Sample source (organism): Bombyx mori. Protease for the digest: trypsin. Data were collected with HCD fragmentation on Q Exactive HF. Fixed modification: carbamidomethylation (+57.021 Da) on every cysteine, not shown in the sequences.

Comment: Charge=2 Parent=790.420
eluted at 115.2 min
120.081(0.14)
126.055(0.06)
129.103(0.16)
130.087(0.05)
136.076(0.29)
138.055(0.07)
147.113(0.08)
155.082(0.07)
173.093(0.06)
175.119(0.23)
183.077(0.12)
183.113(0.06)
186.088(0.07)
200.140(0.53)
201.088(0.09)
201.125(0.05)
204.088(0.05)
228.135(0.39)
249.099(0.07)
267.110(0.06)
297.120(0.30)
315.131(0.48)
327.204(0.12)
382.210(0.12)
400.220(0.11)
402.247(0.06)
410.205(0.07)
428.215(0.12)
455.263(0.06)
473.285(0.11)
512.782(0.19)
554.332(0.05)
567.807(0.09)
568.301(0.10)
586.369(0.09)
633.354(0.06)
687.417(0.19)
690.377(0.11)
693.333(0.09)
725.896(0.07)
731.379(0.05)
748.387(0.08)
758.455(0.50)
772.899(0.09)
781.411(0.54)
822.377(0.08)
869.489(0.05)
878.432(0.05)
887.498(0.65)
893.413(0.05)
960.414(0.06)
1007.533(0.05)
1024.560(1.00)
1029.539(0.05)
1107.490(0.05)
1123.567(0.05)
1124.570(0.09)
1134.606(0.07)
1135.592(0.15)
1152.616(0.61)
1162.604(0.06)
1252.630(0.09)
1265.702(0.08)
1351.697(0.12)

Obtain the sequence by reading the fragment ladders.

The precursor appears at m/z 790.420 with charge 2+; its neutral mass is 1578.825 Da.

y ladder, read from the C-terminal end, beginning with water plus a proton (19.018):
y1 175.119: +156.101 = R
y3 402.247: +227.128 = a gap (could be A + R, or L/I + N, or Q + V, in either order)
y4 473.285: +71.038 = A
y5 586.369: +113.084 = L/I
y6 687.417: +101.048 = T
y7 758.455: +71.038 = A
y8 887.498: +129.043 = E
y9 1024.560: +137.062 = H
y10 1152.616: +128.056 = Q
y11 1265.702: +113.086 = L/I
Whole peptide (MH+) minus the last y ion: 314.13 = a gap (could be Q + W, in either order)

We read the b series from the N-terminus, starting from a proton (1.007):
b2 201.088: +200.081 = a gap (could be A + E, in either order)
b3 315.131: +114.043 = N
b4 428.215: +113.084 = L/I
b6 693.333: +265.118 = a gap (could be H + Q, in either order)
b7 822.377: +129.044 = E
b8 893.413: +71.036 = A

That gives <gap 200.081>NLQHEATLA<gap 227.128>R; these steps do not settle the rest. L stands for leucine or isoleucine, which have the same mass.

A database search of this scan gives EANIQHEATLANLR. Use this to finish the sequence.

- EA: calculated 200.080, observed 200.081
- NL: calculated 227.127, observed 227.128
Calculated mass 1578.811 Da; observed 1578.825 Da.

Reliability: secure
Peak assignments: 173.093 is a2; 175.119 is y1; 183.077 is b2-H2O; 186.088 is internal-AN; 200.140 is internal-NI-CO; 201.088 is b2; 228.135 is internal-NI; 249.099 is internal-HE-H2O; 267.110 is internal-HE; 297.120 is b3-H2O; 315.131 is b3; 400.220 is a4; 402.247 is y3; 410.205 is b4-H2O; 428.215 is b4; 473.285 is y4; 512.782 is y9++; 567.807 is y10-H2O++; 568.301 is y10-NH3++; 586.369 is y5; 633.354 is y11++; 687.417 is y6; 690.377 is y12++; 693.333 is b6; 725.896 is y13++; 758.455 is y7; 781.411 is precursor-H2O++; 822.377 is b7; 869.489 is y8-H2O; 887.498 is y8; 893.413 is b8; 1007.533 is y9-NH3; 1024.560 is y9; 1134.606 is y10-H2O; 1135.592 is y10-NH3; 1152.616 is y10; 1265.702 is y11